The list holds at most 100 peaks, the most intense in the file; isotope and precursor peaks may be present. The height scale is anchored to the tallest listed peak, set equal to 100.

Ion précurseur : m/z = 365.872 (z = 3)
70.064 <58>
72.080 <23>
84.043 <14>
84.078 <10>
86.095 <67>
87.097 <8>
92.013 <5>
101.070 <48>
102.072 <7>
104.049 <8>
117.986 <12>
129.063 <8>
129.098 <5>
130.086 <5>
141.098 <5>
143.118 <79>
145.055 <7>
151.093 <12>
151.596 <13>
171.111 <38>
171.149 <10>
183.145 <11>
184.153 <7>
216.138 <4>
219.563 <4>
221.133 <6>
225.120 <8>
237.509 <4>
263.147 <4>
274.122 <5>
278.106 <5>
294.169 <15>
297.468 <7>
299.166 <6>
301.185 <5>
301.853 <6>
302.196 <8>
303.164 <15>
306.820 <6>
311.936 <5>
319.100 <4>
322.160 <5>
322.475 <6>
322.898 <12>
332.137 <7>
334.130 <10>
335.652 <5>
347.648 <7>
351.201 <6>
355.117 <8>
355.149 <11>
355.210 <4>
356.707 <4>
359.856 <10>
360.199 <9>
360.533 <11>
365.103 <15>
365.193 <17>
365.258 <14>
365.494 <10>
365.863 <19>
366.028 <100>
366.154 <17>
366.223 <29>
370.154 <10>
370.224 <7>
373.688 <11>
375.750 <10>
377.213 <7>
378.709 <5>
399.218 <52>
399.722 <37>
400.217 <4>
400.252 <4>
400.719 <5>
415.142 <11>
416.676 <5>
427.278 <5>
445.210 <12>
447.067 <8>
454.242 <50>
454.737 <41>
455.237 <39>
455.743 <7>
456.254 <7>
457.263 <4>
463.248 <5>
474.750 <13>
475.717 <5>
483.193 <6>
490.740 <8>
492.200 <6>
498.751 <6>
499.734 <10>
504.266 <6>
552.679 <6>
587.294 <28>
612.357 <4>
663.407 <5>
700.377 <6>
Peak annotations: 70.06 is immonium P; 84.04 is immonium Q-NH3; 86.10 is immonium L/I; 87.10 is immonium L/I 13C; 101.07 is immonium Q; 102.07 is immonium Q 13C; 130.09 is y1-NH3; 143.12 is a2; 171.11 is b2; 299.17 is b3; 355.21 is y3; 370.15 is int. MTH; 399.22 is y7^2+; 399.72 is y7^2+ 13C; 454.24 is y8-H2O^2+; 454.74 is y8-NH3^2+; 455.24 is y8-NH3^2+ 13C; 456.25 is y4; 463.25 is y8^2+; 587.29 is y5; 700.38 is y6
Interpretation: GLQPLMTHAK (99%)
Mods: none | Chemical formula: C48H82N14O13S | Calculated mass: 1094.5906 Da | Matched intensity: 44% | Backbone bonds with an ion: 6 of 9 | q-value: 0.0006 | Measured neutral mass: 1094.594 Da | Order not fixed by the main ion series: G1-L2, H8-K10

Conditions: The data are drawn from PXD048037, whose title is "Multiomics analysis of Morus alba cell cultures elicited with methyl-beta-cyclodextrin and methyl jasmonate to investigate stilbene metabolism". The biological material was derived from Morus alba. The sample: material: suspension culture cells; extract: total protein, phenol extraction, tryptic digest. Proteins were digested with trypsin. Instrument: 6550 iFunnel Q-TOF LC/MS (fragmentation by CID).